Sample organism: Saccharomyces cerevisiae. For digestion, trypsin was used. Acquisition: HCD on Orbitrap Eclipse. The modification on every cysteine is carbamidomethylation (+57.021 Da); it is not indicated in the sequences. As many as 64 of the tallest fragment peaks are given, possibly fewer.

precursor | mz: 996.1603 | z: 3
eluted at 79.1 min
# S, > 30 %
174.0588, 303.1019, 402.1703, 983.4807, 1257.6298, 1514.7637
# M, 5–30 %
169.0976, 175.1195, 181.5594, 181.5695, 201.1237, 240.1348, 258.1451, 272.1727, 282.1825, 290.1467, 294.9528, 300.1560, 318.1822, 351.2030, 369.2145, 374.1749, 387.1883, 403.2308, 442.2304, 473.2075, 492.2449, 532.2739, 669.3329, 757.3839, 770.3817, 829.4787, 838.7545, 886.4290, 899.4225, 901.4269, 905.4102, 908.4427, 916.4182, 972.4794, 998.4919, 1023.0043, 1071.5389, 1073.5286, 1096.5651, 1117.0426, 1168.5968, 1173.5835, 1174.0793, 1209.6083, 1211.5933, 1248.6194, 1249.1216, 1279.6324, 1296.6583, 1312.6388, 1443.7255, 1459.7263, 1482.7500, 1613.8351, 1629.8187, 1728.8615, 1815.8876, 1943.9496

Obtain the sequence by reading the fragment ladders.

The neutral mass calculated from the precursor m/z 996.1603 and charge 3+ is 2985.459 Da.

y series, reading in from the C-terminus, initial value water plus a proton (19.018):
y1 175.1195: +156.1017 = R
y2 290.1467: +115.0272 = D
y3 403.2308: +113.0841 = L/I
y4 532.2739: +129.0431 = E
y5 669.3329: +137.0590 = H
y6 770.3817: +101.0488 = T
y7 899.4225: +129.0408 = E
y8 998.4919: +99.0694 = V
y? 1168.5968: +170.1049 = a gap that could be A + V, or G + L/I
y? 1296.6583: +128.0615 = Q
y? 1443.7255: +147.0672 = F
y? 1514.7637: +71.0382 = A
y? 1613.8351: +99.0714 = V
y? 1728.8615: +115.0264 = D
y? 1815.8876: +87.0261 = S
y? 1943.9496: +128.0620 = Q
What is left from the last y ion to MH+: 1042.52 = a gap (residues unknown)

Reading the b ions from the N-terminus, with a proton (1.007) as the start:
b1 174.0588: +173.0515 = M with the terminal +42.01
b2 303.1019: +129.0431 = E
b3 402.1703: +99.0684 = V
b4 473.2075: +71.0372 = A

b 473.2075 plus y 1943.9496 differs from the neutral mass plus two protons by 570.32 = a gap (residues unknown)

Result: (ac)-MEVA(570.32 Da)QSDVAFQ(170.1049 Da)VETHELDR, incomplete where a mass is shown. Any L could be I.

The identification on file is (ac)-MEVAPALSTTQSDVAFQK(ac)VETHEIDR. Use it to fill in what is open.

- PALSTT: calculated 570.301, observed 570.32
- K(ac): calculated 170.106, observed 170.1049
The whole peptide comes to 2985.439 Da, against 2985.459 measured.

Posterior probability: 0.99
Peak labels: b2 (303.10), b3 (402.17), y22(2+) (1257.63), b1 (174.06), y12 (1514.76), y7 (899.42), y11 (1443.73), y8 (998.49), y19(2+) (1117.04), int. AP (169.10), y9 (1168.60), y10 (1296.66), b4 (473.21), y6 (770.38), a3 (374.17), y1 (175.12), y15 (1815.89), y5 (669.33), y20(2+) iso1 (1174.08), y13 (1613.84), int. PAL (282.18), y14 (1728.86), y4 (532.27), int. LS (201.12), y22-NH3(2+) (1249.12), y3 (403.23), int. PALS (369.21), y16 (1943.95), y18(2+) (1073.53), y20(2+) (1173.58), y2 (290.15), y16(2+) (972.48), y10-NH3 (1279.63), y17(2+) (1023.00), int. VAF (318.18), int. EVA (300.16), y15(2+) (908.44), y22-H2O(2+) (1248.62), int. APA (240.13)